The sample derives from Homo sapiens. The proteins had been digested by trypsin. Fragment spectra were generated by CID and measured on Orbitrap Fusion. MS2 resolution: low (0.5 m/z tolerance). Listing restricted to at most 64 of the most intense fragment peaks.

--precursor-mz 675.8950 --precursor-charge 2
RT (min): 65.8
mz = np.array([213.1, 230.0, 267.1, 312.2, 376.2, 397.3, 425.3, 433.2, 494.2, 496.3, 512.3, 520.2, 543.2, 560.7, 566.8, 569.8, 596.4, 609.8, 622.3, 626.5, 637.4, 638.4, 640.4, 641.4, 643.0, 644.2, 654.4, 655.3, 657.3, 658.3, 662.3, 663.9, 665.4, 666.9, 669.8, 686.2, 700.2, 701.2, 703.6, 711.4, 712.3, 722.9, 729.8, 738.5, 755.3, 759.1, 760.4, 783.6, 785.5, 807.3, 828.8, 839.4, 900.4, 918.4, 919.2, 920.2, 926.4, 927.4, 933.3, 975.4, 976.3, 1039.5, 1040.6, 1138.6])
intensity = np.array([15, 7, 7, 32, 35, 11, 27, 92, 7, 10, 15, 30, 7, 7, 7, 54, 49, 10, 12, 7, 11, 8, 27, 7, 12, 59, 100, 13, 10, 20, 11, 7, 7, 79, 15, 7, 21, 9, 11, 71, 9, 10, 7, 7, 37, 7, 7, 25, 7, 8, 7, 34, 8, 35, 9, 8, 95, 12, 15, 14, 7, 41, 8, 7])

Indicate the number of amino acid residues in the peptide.
Its length is 10 residues.

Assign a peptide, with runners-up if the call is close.
- VLVLSQDYGK(tmt), very strong

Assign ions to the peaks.
y1 = 376.2 | y2 = 433.2 | y3 = 596.4 | y4 = 711.4 | y5 = 839.4 | y6 = 926.4 | y7 = 1039.5 | y7++ = 520.2 | y8 = 1138.6 | y8++ = 569.8 | y9++ = 626.5 | b2 = 213.1 | b3 = 312.2 | b4 = 425.3 | b5 = 512.3 | b6 = 640.4 | b7 = 755.3 | b8 = 918.4 | b9 = 975.4 | b5-H2O = 494.2 | b6-H2O = 622.3 | b8-H2O = 900.4 | a4 = 397.3 | precursor-H2O++ = 666.9 | b6 13C = 641.4 | y4 13C = 712.3 | b8 13C = 919.2 | y6 13C = 927.4 | b9 13C = 976.3 | y7 13C = 1040.6

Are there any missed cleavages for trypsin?
None present.

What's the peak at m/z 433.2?
What appears at m/z 433.2 is y2, namely the last 2 residues (GK), charge 1+.

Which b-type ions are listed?
b2, b3, b4, b5, b6, b7, b8 and b9.

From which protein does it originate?
Spectrin beta chain, non-erythrocytic 1 (SPTBN1, Q01082), residues 549 to 558.